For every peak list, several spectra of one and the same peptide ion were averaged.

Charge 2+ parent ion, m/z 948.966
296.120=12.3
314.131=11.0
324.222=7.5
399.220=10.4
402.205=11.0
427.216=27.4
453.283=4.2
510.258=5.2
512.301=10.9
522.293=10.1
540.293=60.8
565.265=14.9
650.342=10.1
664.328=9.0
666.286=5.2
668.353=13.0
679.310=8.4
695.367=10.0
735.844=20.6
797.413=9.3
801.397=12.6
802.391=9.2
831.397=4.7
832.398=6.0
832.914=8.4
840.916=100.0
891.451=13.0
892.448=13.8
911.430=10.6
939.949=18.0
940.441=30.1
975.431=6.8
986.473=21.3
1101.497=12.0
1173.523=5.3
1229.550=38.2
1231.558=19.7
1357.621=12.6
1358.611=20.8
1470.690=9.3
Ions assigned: 402.205 y3; 565.265 y4; 664.328 y5; 801.397 y6; 986.473 y8; 1101.497 y9; 1229.550 y11; 1357.621 y12; 679.310 y12²⁺; 1470.690 y13; 735.844 y13²⁺; 840.916 y15²⁺; 891.451 y16²⁺; 314.131 b3; 427.216 b4; 540.293 b5; 668.353 b6; 911.430 b9; 832.398 y15-NH3²⁺; 296.120 b3-H2O; 522.293 b5-H2O; 650.342 b6-H2O; 399.220 a4; 512.301 a5; 939.949 prec-H2O²⁺; 940.441 prec-NH3²⁺; 324.222 PLL internal; 802.391 y6 M+1; 832.914 y15-NH3²⁺ M+1; 1358.611 y12 M+1
Ranked matches:
- DTPLLQGADGQHVYFVH (firm)
Modifications: none | Chemical formula: C86H125N23O26 | Monoisotopic mass: 1895.9166 Da | Bonds covered: 12 of 16 | Order not fixed by the main ion series: G7-A8, G10-Q11, F15-H17

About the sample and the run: The sample was taken from Zea mays. Fragmentation mode: CID.